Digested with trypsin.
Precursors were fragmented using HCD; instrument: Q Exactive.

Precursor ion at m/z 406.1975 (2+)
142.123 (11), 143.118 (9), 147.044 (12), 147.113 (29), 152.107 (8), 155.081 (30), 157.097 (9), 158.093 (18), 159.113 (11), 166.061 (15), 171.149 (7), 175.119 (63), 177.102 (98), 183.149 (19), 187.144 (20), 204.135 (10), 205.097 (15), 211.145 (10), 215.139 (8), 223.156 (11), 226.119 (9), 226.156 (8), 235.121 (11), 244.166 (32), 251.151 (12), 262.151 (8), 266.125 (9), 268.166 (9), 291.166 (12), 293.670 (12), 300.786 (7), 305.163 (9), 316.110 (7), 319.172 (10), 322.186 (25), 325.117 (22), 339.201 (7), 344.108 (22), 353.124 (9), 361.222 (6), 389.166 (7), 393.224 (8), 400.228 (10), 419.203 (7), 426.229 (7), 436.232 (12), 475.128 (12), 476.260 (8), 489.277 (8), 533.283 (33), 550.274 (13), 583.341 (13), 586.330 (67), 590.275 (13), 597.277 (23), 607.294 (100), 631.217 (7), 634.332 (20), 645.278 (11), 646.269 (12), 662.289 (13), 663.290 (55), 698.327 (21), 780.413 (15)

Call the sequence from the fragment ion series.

Since the precursor at m/z 406.1975 has charge 2+, its neutral mass is 810.380 Da.

y ions read from the C-terminal end; the starting point is water plus a proton (19.018):
y1 175.119: +156.101 = R
y2 322.186: +147.067 = F
y3 436.232: +114.046 = N
y4 550.274: +114.042 = N
y5 607.294: +57.020 = G
Spacing between the final y ion and MH+: 204.09 = a mass that would fit F + G

Combined: [204.09 Da]GNNFR. These steps give only the mass of each gap.

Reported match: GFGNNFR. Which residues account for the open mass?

204.09 Da is GF, whose residues add up to 204.090.
Peptide mass: 810.377 Da (calculated).

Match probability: 99%
Assigned peaks: 607.294 y5 | 177.102 a2 | 175.119 y1 | 322.186 y2 | 158.093 y1-17 | 205.097 b2 | 550.274 y4 | 436.232 y3 | 305.163 y2-17 | 419.203 y3-17